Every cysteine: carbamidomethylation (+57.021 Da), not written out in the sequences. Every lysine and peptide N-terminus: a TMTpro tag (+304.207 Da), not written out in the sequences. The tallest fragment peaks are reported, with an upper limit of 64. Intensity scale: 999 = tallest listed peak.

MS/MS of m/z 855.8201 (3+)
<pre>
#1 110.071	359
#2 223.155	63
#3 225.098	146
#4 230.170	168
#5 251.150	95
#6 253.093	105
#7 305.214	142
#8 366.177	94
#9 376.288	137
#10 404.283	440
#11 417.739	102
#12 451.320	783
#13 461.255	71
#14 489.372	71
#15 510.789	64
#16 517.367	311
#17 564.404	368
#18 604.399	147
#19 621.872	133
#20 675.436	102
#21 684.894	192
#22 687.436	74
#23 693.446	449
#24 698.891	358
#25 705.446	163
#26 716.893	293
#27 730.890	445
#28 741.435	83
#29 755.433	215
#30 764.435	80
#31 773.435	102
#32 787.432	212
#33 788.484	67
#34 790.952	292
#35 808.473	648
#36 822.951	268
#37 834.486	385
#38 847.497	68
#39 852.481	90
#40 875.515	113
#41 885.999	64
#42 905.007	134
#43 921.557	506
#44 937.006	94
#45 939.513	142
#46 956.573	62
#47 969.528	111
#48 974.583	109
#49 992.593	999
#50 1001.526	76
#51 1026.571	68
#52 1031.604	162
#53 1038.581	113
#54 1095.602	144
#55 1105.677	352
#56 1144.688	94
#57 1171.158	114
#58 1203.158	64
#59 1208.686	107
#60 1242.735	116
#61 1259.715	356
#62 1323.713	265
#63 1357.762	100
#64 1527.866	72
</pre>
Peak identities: 110.071 = immonium H, 223.155 = internal HL-28, 225.098 = internal DH-28, 251.150 = internal HL, 253.093 = internal DH, 305.214 = whole tag, 366.177 = internal IDH, 376.288 = a1, 404.283 = b1, 451.320 = y1, 489.372 = a2, 517.367 = b2, 564.404 = y2, 604.399 = b3, 621.872 = y8^2, 675.436 = y3-18, 687.436 = b4-18, 693.446 = y3, 705.446 = b4, 730.890 = b11^2, 755.433 = y11-18^2, 764.435 = y11^2, 787.432 = b12^2, 788.484 = b5-64, 808.473 = y4, 822.951 = b13^2, 834.486 = precursor-64^3, 852.481 = b5, 875.515 = b6-64, 921.557 = y5, 937.006 = b15^2, 939.513 = b6, 974.583 = y6-18, 992.593 = y6, 1001.526 = b16^2, 1031.604 = b8-64, 1038.581 = b7, 1095.602 = b8, 1105.677 = y7, 1144.688 = b9-64, 1208.686 = b9, 1242.735 = y8, 1259.715 = b10-64, 1323.713 = b10, 1357.762 = y9, 1527.866 = y11
Top candidate: VISTM[Oxidation]SVGIDHLALDEIK (99%)
Modifications: oxidation on M5
Chemical formula: C101[13C]14H195N23[15N]4O35S
Cleavages seen: 17 of 17
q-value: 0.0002
Order taken from the database: none

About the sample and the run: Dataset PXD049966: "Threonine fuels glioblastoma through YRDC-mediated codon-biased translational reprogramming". The sample under study is from Homo sapiens. The sample: strain: GSC456; material: glioblastoma stem cells; health: glioblastoma; fraction: 04. The protein sample was treated with trypsin for digestion. Fragmentation was carried out by HCD, with Orbitrap Fusion Lumos as the instrument.